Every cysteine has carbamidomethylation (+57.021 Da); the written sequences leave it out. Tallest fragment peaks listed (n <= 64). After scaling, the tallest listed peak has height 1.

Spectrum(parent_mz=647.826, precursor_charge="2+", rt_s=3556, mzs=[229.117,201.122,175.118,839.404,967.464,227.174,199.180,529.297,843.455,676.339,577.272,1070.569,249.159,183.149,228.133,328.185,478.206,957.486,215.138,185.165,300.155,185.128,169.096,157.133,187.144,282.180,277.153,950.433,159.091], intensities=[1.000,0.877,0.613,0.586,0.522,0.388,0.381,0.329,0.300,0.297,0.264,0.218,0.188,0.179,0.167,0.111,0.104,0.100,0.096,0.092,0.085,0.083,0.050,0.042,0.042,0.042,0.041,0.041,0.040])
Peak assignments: 175.118 y1 +R; 478.206 y4 +MGD; 577.272 y5 +V; 676.339 y6 +V; 839.404 y7 +Y; 967.464 y8 +Q; 229.117 b2 +DL; 328.185 b3 +V; 950.433 y8-NH3; 201.122 a2; 228.133 internal VQ
Leading candidate: DLVQYVVMGDR
Conf.: secure, 99%
Mods: none
Elemental formula: C56H91N15O18S
Calculated mass: 1293.6387 Da
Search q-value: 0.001
Neutral mass: 1293.637 Da
Order not fixed by the main ion series: D1-L2, M8-D10

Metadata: Experimental condition: organism: Homo sapiens; material: dental calculus (ancient). Digestion enzyme: trypsin. Measured on Q Exactive HF.